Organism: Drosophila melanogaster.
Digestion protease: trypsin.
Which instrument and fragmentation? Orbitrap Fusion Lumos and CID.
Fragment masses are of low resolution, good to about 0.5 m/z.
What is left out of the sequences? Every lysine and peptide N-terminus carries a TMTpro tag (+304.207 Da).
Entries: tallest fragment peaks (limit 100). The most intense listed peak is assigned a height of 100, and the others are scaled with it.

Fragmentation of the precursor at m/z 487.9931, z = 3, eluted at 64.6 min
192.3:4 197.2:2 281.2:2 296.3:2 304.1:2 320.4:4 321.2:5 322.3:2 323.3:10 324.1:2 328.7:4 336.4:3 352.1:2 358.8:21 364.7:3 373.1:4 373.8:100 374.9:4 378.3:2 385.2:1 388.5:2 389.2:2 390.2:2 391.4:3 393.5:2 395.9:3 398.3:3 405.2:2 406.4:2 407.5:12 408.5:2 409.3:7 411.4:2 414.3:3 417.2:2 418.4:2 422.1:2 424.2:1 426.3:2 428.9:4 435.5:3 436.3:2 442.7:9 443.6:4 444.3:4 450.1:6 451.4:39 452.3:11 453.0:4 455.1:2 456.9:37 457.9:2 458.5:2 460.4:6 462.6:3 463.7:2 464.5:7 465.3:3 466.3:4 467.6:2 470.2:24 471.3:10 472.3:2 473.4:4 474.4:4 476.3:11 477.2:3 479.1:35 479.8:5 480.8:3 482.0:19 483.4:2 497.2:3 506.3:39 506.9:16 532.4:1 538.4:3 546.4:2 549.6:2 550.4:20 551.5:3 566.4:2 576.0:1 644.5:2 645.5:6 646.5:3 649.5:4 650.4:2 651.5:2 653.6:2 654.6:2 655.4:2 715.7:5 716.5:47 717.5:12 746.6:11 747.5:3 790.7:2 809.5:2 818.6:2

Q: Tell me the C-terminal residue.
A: K (lysine).

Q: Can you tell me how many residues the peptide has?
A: Residues: 9.

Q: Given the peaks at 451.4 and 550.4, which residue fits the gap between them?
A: The spacing comes out at 99.0. That corresponds to valine (V), residue mass 99.1.

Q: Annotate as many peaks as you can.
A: y1 (451.4), y2 (550.4), y3 (649.5), y4 (746.6), y4++ (373.8), y5++ (409.3), b3 (546.4), b4 (645.5), b4++ (323.3), b5 (716.5), b5++ (358.8), b6++ (407.5), b7++ (456.9), b8++ (506.3), prec-H2O+++ (482.0), y1 13C (452.3), y2 13C (551.5), b4 13C (646.5), y3 13C (650.4), b5 13C (717.5), y4 13C (747.5)

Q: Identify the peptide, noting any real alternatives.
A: AVAVAPVVK - confident, 99%

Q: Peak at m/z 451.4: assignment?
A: The peak at m/z 451.4 is assigned to y1, which represents the last residue (K), charge 1+.

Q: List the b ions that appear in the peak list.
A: b3, b4, b5, b6, b7 and b8.